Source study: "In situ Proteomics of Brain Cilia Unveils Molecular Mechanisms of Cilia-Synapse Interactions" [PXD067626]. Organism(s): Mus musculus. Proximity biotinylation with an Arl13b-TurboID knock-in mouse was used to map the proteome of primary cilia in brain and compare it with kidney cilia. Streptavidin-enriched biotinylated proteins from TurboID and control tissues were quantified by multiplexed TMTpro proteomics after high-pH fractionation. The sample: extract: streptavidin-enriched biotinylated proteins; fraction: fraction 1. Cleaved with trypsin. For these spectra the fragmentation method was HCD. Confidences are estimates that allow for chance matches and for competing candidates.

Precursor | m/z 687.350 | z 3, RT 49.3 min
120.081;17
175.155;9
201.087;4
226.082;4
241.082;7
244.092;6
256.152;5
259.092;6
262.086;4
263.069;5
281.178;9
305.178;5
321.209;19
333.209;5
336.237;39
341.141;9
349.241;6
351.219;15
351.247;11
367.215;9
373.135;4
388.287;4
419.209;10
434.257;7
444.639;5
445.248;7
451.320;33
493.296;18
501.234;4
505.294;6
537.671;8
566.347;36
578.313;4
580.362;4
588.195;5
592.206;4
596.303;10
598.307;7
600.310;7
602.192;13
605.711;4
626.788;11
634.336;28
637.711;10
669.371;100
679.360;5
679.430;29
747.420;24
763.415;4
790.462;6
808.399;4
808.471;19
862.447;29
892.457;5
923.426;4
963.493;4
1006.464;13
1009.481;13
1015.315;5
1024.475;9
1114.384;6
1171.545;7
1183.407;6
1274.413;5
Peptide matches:
1) (tmtpro)-EAELDM(ox)NEELDK(tmtpro) (99%)
Molecular formula: C74[13C]14H144N16[15N]4O33S | Theoretical neutral mass: 2059.0276 Da | Intensity explained: 32% | Bond coverage: 10 of 11 | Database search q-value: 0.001 | Observed mass: 2059.028 Da | Order taken from the database: N7-E8
Annotated peaks:
120.081;17 "?"
175.155;9 "?"
201.087;4 "?"
226.082;4 "?"
241.082;7 "?"
244.092;6 "?"
256.152;5 "?"
259.092;6 "?"
262.086;4 "?"
263.069;5 "?"
281.178;9 "?"
305.178;5 "?"
321.209;19 "?"
333.209;5 "?"
336.237;39 "?"
341.141;9 "?"
349.241;6 "?"
351.219;15 "?"
351.247;11 "?"
367.215;9 "?"
373.135;4 "internal NEE"
388.287;4 "?"
419.209;10 "?"
434.257;7 "b1"
444.639;5 "?"
445.248;7 "?"
451.320;33 "y1"
493.296;18 "?"
501.234;4 "?"
505.294;6 "b2"
537.671;8 "?"
566.347;36 "y2"
578.313;4 "?"
580.362;4 "?"
588.195;5 "?"
592.206;4 "?"
596.303;10 "?"
598.307;7 "?"
600.310;7 "?"
602.192;13 "?"
605.711;4 "?"
626.788;11 "?"
634.336;28 "b3"
637.711;10 "?"
669.371;100 "?"
679.360;5 "?"
679.430;29 "y3"
747.420;24 "b4"
763.415;4 "?"
790.462;6 "y4-H2O"
808.399;4 "?"
808.471;19 "y4"
862.447;29 "b5"
892.457;5 "?"
923.426;4 "?"
963.493;4 "?"
1006.464;13 "?"
1009.481;13 "b6"
1015.315;5 "?"
1024.475;9 "?"
1114.384;6 "?"
1171.545;7 "?"
1183.407;6 "?"
1274.413;5 "?"